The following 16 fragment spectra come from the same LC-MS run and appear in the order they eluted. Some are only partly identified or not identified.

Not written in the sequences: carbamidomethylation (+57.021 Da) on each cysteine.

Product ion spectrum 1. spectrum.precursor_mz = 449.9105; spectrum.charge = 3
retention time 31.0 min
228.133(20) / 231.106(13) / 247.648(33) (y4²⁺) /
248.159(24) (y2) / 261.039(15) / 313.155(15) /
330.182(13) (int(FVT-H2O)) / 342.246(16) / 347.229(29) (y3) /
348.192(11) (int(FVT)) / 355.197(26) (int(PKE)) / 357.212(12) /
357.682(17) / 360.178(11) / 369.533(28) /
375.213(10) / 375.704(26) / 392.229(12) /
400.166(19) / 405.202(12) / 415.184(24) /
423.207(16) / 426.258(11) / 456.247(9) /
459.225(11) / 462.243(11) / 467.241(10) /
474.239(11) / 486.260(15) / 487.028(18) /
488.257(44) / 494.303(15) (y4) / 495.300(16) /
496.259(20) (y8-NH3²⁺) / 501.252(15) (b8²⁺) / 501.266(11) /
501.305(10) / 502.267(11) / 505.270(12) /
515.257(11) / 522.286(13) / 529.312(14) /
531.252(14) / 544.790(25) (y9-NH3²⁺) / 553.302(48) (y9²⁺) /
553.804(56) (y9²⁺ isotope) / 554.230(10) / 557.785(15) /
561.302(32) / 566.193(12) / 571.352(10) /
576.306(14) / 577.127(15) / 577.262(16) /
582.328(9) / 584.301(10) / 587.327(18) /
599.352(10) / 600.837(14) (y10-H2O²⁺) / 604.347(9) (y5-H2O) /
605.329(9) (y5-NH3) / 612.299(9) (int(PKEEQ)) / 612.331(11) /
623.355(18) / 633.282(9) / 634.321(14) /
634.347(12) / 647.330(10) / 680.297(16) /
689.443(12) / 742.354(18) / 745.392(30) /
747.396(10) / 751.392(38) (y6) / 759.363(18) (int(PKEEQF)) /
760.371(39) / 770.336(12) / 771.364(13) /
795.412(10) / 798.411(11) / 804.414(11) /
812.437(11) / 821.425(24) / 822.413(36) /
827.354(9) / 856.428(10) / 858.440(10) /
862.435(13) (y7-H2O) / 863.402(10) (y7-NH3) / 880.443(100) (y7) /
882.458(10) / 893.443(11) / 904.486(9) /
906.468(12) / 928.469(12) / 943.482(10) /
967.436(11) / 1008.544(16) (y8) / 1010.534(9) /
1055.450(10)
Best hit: ELPKEEQFVTK
Posterior probability: 99%
Close rivals: none found

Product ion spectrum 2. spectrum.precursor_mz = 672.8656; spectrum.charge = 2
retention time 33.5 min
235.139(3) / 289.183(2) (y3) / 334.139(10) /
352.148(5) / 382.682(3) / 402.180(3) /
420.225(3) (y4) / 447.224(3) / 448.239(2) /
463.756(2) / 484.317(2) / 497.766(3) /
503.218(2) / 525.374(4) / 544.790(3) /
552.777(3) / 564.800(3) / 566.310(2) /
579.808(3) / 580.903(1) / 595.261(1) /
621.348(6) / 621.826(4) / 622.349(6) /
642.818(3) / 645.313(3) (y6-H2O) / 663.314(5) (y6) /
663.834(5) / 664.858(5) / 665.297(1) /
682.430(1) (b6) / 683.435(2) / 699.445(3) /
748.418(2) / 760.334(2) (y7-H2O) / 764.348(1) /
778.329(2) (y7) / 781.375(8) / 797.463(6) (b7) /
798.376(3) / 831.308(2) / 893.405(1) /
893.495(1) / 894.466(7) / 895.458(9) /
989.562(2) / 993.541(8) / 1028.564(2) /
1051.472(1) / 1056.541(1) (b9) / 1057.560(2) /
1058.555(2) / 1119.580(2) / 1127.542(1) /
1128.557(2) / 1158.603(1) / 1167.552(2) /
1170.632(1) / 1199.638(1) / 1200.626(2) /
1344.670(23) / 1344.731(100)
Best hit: ILRAIDDQMAAK
Posterior probability: 90%
Close rivals: none found

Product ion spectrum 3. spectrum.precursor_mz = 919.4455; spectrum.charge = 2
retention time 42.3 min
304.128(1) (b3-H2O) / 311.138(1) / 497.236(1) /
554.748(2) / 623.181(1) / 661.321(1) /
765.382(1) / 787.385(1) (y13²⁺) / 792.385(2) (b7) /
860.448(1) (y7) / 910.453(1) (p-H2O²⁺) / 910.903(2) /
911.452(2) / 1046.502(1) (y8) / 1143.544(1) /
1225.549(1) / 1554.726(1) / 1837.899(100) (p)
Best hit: TYGLNDKWTVYHNAR
Posterior probability: 60%
Close rivals: none found

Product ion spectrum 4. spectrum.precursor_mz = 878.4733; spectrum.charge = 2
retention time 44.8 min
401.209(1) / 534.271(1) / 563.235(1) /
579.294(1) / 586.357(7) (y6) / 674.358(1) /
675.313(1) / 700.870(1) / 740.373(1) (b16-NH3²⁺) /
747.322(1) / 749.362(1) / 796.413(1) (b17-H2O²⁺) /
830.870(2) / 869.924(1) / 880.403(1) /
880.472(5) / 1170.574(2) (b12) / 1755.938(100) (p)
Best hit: GRGNTGTDLNAIPAASIK
Posterior probability: 60%
Close rivals: none found

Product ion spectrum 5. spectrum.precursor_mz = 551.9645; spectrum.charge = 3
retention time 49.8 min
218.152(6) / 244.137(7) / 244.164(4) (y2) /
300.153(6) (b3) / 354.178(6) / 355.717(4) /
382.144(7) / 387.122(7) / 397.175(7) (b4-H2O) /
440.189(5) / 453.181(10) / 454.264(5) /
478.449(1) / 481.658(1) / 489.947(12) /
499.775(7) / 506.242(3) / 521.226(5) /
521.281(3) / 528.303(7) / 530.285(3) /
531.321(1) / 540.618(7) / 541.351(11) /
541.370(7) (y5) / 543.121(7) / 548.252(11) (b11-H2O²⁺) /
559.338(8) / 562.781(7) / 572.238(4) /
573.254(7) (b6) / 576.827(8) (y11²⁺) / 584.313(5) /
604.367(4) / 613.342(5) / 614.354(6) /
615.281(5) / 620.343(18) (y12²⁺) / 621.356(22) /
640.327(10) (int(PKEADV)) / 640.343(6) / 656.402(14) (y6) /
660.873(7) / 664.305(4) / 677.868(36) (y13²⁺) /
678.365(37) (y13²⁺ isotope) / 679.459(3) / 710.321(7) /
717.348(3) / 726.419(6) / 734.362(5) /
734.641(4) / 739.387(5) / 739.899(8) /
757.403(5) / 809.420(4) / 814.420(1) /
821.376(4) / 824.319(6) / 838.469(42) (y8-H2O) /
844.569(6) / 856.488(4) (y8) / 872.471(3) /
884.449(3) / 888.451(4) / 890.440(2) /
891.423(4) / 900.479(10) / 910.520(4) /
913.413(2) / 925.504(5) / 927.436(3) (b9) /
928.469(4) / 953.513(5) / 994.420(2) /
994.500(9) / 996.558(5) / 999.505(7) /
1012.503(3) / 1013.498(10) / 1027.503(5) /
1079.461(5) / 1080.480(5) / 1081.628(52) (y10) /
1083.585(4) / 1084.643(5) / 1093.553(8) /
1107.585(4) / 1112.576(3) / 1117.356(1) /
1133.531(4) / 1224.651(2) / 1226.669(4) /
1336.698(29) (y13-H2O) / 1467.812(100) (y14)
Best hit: DALDSAPKEADVVVPK
Posterior probability: 99%
Close rivals: none found

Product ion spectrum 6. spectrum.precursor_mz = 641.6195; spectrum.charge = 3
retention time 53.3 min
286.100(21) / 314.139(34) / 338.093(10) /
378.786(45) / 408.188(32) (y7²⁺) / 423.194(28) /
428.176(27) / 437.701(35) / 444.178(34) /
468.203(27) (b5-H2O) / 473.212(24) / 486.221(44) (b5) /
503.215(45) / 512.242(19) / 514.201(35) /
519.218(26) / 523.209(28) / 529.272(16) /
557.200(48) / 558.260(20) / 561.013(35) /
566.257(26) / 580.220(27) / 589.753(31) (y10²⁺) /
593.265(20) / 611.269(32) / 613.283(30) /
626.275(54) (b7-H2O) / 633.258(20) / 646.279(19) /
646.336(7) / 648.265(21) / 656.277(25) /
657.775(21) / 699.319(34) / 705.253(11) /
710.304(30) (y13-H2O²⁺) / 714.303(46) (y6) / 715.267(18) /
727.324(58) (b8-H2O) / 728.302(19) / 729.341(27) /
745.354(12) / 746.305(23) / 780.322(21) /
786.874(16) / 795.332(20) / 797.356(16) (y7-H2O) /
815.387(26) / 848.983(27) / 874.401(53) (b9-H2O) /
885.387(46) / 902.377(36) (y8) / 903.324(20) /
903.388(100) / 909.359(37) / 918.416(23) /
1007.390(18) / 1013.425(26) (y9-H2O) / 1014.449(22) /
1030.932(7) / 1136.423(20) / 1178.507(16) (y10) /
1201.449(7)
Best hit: IDAGEASTFESTDMTGYK
Posterior probability: 90%
Close rivals: none found

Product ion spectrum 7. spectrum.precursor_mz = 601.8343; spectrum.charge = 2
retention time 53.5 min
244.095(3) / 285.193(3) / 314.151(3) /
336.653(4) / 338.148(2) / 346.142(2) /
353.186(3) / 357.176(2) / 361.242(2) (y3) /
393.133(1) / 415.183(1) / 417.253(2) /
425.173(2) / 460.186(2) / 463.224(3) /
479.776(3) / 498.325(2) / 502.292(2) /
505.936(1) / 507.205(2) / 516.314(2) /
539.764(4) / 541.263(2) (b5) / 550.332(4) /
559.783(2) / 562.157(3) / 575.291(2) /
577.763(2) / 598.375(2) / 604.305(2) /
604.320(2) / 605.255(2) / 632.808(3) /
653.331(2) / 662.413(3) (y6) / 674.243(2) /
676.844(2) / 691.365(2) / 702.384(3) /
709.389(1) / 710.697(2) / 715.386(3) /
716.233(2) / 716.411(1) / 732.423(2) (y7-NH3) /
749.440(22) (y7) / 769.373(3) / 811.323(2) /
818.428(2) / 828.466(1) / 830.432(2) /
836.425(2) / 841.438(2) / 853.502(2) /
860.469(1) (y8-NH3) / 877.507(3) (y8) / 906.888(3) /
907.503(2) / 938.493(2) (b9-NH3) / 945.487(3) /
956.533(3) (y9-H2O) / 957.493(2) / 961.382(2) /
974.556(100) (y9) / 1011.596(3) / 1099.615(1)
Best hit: DIPQSISTITK
Posterior probability: 99%
Close rivals: none found

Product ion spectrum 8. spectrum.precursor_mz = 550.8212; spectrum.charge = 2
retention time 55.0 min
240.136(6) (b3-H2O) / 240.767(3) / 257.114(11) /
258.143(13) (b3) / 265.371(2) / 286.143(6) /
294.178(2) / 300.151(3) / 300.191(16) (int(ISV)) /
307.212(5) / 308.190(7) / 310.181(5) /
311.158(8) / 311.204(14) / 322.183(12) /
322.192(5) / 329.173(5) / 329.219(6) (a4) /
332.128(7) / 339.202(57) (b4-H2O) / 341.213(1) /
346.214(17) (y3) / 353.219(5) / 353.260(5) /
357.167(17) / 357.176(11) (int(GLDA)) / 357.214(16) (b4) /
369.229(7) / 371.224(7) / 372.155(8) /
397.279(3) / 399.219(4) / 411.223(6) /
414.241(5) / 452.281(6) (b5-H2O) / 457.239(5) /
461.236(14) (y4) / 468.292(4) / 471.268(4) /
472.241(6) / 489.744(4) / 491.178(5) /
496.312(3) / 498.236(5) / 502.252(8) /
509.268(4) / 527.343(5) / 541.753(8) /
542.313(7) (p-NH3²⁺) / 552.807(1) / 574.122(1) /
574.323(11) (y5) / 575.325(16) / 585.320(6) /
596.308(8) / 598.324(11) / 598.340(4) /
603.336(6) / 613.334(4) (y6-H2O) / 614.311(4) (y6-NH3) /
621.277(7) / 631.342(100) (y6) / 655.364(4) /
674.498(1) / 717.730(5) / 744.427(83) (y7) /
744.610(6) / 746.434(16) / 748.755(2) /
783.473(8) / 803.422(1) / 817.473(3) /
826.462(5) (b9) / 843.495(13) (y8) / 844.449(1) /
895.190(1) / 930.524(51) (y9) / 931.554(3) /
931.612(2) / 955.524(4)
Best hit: GISVIGLDAQK
Posterior probability: 99%
Close rivals: none found

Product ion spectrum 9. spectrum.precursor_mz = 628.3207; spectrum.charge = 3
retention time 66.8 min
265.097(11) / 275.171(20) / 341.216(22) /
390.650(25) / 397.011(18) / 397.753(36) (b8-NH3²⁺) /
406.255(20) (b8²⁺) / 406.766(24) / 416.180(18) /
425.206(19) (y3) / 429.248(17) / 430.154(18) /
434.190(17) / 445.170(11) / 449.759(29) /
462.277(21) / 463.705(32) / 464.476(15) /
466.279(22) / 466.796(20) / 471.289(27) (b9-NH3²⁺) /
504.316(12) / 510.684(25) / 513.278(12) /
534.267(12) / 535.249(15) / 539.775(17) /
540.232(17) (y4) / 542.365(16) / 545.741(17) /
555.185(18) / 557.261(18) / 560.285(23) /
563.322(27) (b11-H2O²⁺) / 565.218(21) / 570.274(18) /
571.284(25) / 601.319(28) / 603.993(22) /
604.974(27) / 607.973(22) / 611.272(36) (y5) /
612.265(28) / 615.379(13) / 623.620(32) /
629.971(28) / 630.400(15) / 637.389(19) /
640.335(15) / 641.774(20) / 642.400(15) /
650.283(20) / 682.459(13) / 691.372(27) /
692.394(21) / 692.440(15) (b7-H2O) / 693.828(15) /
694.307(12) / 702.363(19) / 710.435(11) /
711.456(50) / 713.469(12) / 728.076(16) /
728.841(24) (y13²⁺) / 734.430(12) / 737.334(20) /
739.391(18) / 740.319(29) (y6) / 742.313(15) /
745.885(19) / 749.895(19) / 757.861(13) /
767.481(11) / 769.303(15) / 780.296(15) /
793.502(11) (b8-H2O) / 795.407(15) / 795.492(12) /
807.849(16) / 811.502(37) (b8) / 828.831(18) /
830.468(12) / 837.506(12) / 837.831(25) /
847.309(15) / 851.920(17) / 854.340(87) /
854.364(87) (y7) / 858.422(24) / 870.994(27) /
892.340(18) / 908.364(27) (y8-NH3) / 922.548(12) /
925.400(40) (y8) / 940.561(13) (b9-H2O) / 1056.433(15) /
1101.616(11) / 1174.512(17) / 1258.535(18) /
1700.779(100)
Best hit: KQGLLGLTFANEADYDK
Posterior probability: 99%
Close rivals: none found

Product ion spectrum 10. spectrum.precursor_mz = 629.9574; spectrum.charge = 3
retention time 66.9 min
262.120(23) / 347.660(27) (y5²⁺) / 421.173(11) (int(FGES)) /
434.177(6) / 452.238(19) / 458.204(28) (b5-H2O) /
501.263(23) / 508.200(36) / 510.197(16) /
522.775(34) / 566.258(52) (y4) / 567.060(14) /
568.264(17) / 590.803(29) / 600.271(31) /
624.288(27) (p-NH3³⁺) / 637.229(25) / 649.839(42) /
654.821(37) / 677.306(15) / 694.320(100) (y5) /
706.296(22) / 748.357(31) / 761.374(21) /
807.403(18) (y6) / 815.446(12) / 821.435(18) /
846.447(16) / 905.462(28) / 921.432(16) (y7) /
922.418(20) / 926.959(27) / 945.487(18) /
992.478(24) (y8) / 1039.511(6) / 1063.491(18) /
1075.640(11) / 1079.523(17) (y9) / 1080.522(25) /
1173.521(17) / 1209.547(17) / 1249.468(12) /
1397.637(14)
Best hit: AVASM(ox)FGESANLQDFER
Posterior probability: 90%
Close rivals: none found

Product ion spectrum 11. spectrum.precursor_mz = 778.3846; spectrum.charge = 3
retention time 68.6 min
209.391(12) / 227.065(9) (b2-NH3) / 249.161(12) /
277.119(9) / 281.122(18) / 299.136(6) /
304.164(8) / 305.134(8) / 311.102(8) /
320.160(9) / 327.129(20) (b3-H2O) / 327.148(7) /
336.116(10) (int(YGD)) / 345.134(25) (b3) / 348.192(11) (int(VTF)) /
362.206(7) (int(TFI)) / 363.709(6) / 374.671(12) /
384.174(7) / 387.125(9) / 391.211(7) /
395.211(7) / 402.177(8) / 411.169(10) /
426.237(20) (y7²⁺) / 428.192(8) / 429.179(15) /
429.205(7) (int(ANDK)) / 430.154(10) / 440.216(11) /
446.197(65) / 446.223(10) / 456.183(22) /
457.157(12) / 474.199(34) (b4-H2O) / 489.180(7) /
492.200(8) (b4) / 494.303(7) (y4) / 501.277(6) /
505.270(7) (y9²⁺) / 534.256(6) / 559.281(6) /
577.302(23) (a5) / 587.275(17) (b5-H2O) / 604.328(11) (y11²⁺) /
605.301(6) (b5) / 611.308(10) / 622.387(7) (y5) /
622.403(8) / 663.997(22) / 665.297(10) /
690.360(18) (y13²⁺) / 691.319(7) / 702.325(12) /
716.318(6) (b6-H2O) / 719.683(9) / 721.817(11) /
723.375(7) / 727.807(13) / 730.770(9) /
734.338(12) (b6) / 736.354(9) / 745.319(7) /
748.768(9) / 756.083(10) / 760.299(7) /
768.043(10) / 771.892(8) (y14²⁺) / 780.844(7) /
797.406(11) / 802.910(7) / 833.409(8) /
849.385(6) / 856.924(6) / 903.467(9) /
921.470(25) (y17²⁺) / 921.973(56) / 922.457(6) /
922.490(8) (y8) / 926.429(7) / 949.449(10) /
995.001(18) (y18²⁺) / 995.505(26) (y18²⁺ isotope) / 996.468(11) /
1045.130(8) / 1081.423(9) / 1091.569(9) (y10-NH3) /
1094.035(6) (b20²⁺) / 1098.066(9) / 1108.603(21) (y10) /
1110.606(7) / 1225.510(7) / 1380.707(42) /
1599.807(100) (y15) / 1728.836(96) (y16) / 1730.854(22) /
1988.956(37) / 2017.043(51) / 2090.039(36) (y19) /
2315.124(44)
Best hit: ENTFIEGYGDVVSANDKVTFK
Posterior probability: 99%
Close rivals: none found

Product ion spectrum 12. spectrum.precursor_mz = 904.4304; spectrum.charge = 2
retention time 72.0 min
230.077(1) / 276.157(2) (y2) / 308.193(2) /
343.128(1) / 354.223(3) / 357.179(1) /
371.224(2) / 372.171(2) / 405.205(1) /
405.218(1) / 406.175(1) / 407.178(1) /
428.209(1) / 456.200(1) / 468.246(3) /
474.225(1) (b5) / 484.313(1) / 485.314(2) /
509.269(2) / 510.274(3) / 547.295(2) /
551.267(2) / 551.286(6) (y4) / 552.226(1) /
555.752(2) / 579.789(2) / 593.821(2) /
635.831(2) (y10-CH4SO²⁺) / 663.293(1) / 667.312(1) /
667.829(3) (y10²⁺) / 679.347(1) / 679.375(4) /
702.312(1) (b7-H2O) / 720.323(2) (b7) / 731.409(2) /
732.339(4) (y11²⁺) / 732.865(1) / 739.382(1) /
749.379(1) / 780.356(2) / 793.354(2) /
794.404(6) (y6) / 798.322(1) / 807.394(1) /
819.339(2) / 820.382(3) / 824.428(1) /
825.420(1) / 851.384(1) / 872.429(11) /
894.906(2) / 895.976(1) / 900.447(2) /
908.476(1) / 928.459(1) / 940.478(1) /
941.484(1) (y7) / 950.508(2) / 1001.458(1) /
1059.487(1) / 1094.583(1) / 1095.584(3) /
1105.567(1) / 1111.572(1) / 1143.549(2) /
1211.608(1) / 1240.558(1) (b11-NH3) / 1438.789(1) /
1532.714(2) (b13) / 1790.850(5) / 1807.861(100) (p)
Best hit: GLSSEVM(ox)FFKDFQEK
Posterior probability: 90%
Close rivals: none found

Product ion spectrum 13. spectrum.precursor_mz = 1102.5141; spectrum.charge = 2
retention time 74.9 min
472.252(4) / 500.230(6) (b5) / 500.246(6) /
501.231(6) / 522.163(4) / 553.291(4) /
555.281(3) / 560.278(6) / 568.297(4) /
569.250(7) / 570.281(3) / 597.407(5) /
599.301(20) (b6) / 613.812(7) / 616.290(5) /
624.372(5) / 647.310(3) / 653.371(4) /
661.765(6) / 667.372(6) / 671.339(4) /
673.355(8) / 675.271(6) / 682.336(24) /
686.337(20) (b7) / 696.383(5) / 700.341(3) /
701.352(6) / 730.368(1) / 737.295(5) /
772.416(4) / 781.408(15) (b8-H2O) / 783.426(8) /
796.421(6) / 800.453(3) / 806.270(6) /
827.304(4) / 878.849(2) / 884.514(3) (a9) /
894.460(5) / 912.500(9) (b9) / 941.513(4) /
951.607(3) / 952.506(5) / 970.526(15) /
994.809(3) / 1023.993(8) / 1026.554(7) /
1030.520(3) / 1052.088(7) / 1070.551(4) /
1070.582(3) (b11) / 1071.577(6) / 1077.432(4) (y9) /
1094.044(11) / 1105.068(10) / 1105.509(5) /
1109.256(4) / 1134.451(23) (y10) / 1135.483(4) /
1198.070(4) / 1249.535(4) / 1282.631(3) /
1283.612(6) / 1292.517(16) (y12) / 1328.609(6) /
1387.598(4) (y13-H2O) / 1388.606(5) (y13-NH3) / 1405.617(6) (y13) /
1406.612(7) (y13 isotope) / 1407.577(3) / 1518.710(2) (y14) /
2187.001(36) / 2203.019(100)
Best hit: GEEAIVSILGTGSNCSYFDGK
Posterior probability: 90%
Close rivals: none found

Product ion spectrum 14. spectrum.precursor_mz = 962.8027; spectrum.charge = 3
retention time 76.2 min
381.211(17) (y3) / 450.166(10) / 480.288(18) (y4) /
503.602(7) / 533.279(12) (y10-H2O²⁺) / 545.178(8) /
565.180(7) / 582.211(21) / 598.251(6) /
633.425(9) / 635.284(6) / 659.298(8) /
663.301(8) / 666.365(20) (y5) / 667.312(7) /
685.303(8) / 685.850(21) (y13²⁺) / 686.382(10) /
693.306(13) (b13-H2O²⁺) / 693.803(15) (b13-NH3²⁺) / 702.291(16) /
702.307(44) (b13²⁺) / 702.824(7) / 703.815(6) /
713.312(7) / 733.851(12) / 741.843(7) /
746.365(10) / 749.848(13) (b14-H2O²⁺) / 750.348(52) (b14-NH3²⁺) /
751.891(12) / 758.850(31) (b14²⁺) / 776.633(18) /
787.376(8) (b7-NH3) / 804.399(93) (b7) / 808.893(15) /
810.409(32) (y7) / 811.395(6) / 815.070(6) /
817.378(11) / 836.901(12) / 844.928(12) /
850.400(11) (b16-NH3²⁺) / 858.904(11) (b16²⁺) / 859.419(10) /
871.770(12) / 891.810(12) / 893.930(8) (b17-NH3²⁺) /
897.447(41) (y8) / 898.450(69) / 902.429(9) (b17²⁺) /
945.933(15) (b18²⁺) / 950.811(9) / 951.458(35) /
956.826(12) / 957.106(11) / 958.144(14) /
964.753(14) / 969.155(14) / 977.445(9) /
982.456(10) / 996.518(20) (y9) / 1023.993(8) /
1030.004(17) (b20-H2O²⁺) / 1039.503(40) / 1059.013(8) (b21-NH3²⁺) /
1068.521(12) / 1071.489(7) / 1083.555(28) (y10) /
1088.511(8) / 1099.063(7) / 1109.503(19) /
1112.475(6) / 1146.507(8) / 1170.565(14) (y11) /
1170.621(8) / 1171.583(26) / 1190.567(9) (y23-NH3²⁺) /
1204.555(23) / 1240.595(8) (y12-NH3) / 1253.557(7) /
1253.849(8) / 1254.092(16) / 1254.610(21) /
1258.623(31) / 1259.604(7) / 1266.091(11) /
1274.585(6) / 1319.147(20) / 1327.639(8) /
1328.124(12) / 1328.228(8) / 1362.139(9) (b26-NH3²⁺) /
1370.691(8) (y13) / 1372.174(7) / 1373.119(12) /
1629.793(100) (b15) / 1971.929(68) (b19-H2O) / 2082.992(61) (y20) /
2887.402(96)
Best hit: RDAFSNLPADDNSLISSSVSGSWVFSK
Posterior probability: 90%
Close rivals: none found

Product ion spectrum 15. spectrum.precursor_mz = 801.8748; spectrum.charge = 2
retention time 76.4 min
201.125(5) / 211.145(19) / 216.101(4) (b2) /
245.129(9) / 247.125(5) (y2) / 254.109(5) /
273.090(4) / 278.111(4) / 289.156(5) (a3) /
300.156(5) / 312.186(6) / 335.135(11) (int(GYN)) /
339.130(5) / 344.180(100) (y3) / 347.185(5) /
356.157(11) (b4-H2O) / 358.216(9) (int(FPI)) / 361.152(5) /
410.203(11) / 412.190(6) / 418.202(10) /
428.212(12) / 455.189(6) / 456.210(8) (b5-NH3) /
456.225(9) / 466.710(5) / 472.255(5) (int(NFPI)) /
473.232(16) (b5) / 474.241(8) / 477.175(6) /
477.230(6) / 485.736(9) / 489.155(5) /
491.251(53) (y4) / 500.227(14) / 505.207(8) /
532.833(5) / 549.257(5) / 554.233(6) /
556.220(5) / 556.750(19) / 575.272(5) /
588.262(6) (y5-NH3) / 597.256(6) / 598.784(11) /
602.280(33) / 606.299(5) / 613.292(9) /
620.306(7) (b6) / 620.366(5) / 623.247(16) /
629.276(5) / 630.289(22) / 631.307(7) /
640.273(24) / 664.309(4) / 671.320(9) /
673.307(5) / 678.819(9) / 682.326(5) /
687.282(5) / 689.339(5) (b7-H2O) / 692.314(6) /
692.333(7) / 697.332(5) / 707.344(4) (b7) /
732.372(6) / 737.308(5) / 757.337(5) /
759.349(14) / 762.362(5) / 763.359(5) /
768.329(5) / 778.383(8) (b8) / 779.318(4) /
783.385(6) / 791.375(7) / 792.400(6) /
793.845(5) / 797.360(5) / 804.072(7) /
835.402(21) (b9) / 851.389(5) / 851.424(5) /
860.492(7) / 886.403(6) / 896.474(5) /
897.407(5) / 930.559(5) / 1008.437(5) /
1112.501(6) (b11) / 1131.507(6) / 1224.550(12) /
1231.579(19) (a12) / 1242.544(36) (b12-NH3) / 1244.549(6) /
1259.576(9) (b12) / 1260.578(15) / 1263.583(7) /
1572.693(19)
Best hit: QSTGVFSAGYNFPID
Posterior probability: 99%
Close rivals: none found

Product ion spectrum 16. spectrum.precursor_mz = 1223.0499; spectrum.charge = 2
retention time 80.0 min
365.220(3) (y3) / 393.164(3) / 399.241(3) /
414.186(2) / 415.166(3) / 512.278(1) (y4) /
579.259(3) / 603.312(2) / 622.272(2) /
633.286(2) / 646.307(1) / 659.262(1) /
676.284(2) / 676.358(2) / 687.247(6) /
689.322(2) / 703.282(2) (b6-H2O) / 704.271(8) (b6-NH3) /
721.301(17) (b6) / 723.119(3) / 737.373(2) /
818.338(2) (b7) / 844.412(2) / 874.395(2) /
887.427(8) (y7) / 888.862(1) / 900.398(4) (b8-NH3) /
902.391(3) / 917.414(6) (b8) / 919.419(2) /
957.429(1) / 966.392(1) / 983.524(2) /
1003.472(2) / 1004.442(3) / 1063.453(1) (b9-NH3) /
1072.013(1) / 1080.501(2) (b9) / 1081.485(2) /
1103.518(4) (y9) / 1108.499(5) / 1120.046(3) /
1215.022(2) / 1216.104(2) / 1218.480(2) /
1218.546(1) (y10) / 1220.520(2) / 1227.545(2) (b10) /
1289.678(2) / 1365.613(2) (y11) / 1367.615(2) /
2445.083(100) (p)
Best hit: MVNDFNPVYFDTDPDYFFAK
Posterior probability: 90%
Close rivals: none found

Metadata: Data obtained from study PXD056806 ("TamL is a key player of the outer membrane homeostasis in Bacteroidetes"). Species: Flavobacterium johnsoniae. Sample conditions: medium: CYE medium. Proteins were cut into peptides with trypsin. Source instrument: timsTOF Pro.